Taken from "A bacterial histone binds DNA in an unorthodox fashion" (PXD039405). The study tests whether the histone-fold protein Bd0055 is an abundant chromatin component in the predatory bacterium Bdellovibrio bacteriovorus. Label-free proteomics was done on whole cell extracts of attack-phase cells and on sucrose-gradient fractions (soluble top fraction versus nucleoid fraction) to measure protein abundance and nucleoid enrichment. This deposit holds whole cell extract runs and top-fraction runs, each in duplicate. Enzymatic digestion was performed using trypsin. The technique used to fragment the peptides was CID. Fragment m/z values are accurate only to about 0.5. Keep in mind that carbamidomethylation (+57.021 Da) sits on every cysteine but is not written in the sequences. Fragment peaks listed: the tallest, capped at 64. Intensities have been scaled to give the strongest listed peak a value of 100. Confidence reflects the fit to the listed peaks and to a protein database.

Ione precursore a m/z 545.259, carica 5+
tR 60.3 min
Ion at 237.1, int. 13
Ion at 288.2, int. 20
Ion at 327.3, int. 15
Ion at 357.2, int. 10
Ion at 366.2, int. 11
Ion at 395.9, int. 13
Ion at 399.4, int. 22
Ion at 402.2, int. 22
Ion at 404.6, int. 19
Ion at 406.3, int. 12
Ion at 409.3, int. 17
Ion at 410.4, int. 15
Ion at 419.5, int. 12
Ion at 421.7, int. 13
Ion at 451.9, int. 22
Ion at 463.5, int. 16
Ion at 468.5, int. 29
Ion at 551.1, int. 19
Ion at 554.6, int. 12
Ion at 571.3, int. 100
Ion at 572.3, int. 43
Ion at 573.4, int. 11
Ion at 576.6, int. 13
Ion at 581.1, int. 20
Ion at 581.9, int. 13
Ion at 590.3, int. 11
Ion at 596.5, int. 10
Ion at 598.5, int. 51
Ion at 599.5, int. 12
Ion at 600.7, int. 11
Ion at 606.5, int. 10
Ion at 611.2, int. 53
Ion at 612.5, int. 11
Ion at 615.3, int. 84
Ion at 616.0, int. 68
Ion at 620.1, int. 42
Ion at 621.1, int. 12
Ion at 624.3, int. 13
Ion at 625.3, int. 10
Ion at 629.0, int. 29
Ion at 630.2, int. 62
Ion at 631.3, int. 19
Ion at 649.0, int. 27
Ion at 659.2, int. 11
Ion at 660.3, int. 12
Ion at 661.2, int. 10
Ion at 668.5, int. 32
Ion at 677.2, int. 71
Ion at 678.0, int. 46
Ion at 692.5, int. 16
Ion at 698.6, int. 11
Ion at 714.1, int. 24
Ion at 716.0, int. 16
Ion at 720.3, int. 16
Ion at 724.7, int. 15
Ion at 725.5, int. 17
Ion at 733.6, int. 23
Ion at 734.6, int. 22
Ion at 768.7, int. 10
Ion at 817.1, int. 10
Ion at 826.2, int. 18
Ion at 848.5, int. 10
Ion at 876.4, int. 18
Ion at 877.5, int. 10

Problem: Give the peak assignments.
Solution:
288.2 y2
571.3 y5
598.5 y10++
677.2 y12++
826.2 y15++
402.2 b3
630.2 b5
463.5 b8++
714.1 b13++
237.1 a2
629.0 b11++ or y17+++
572.3 y5 iso1
631.3 b5 iso1

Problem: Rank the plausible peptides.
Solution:
1. TYHIDAHSM[Oxidation]PSLGTSEHRDPGELR (prob. 99%)

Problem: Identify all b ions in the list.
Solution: b3, b5, b8 and b13.

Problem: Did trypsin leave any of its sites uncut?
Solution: 1 left uncut: after R18.

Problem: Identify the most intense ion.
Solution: m/z 571.3 is identified as y5, representing the last 5 residues (PGELR), charge 1+.